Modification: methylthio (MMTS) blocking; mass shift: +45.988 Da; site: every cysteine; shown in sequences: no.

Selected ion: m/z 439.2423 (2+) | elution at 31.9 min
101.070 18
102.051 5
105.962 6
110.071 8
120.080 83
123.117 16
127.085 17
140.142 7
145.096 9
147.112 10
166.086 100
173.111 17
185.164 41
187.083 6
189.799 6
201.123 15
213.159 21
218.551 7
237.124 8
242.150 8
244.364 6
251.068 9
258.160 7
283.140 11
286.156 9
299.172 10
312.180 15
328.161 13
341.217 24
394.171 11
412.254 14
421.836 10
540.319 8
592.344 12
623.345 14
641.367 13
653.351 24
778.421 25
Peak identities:
* 101.07 = Q immonium
* 120.08 = F immonium
* 166.09 = y1
* 185.16 = a2
* 213.16 = b2
* 237.12 = y2
* 242.15 = IQ internal
* 328.16 = QAQ internal
* 341.22 = b3
* 412.25 = b4
* 540.32 = b5
* 623.35 = b6-H2O
* 641.37 = b6
* 778.42 = y7
Proposed peptide: VIQAQTAF
Certainty: secure
Modifications: none
Elemental formula: C40H64N10O12
Precursor mass error: -0.5 ppm
Share of listed intensity explained: 61%
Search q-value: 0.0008
Protein's organism: Homo sapiens
Neutral mass: 876.470 Da
Order not shown by the fragments: none

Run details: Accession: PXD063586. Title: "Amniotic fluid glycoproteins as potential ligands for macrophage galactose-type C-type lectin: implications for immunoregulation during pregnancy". The sample is from Homo sapiens. Recorded for this sample: material: amniotic fluid. The proteins had been digested by trypsin. MS used: Orbitrap Exploris 480.